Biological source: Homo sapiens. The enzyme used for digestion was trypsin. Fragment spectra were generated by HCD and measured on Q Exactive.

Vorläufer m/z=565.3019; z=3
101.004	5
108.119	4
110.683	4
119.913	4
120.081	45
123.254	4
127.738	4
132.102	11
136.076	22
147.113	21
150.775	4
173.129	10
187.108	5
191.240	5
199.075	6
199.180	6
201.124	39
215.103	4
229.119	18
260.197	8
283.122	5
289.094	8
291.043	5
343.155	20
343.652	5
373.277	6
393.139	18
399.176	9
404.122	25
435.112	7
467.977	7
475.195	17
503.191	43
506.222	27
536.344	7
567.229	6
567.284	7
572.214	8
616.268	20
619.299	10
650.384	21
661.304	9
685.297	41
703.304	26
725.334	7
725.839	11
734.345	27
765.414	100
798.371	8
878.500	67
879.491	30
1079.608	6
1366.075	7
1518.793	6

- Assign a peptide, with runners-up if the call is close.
  C[+57.0215]QDVLSLLDNYLIK
Conf.: confident, 99%

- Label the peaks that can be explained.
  {"765.414": "y6+", "878.500": "y7+", "503.191": "b4+", "685.297": "b6-H2O+", "201.124": "LS internal", "506.222": "LDNY internal", "703.304": "b6+", "404.122": "b3+", "136.076": "Imm-Y", "147.113": "y1+", "650.384": "y5+", "616.268": "b5+", "229.119": "LD internal", "393.139": "DNY internal", "475.195": "a4+", "173.129": "LS-CO internal", "798.371": "b7-H2O+", "260.197": "y2+", "289.094": "b2+", "536.344": "y4+", "373.277": "y3+", "187.108": "DV-CO internal", "215.103": "DV internal"}

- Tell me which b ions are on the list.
  b2, b3, b4, b5 and b6.

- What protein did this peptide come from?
  14-3-3 protein gamma (YWHAG, P61981), residues 97 to 110.

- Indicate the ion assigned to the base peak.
  The peak at m/z 765.414 is the ion y6+, which here means the last 6 residues (DNYLIK), charge 1+.

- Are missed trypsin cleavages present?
  Zero.